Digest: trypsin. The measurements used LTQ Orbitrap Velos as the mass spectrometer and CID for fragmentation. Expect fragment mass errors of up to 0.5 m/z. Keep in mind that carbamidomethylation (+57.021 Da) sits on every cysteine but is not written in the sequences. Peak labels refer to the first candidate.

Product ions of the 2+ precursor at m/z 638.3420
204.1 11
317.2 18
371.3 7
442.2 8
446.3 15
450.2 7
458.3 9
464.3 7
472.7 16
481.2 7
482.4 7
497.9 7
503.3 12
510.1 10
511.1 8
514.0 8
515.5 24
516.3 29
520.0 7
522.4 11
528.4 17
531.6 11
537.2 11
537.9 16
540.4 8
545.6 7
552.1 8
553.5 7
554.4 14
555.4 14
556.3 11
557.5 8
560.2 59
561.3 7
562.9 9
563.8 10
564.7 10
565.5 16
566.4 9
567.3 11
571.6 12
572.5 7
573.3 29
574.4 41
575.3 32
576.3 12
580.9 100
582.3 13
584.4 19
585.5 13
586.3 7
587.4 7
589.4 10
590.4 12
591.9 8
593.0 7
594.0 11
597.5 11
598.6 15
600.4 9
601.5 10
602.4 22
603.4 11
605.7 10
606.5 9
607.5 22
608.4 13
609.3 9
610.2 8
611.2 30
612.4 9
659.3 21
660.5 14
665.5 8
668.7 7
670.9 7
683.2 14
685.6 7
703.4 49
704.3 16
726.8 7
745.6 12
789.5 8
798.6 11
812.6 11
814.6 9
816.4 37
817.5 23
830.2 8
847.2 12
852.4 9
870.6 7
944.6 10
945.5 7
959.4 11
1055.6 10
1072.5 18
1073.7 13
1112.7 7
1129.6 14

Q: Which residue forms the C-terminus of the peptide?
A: K, that is, lysine.

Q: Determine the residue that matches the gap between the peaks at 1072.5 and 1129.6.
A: Observed 57.1, residue mass 57.0, matched to glycine (G).

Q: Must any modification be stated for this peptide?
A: Modifications to report: none.

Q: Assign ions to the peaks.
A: 204.1 (y2), 317.2 (y3), 442.2 (b4-18), 446.3 (y4), 573.3 (b5), 575.3 (y5), 576.3 (y5 M+1), 580.9 (y10^2), 703.4 (y6), 704.3 (y6 M+1), 816.4 (y7), 817.5 (y7 M+1), 944.6 (y8), 945.5 (y8 M+1), 959.4 (b8), 1072.5 (b9), 1073.7 (y9), 1112.7 (b10-17), 1129.6 (b10)

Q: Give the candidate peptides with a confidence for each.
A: DSEKLKEEIGK (secure, 99%)

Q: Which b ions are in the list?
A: b5, b8, b9 and b10.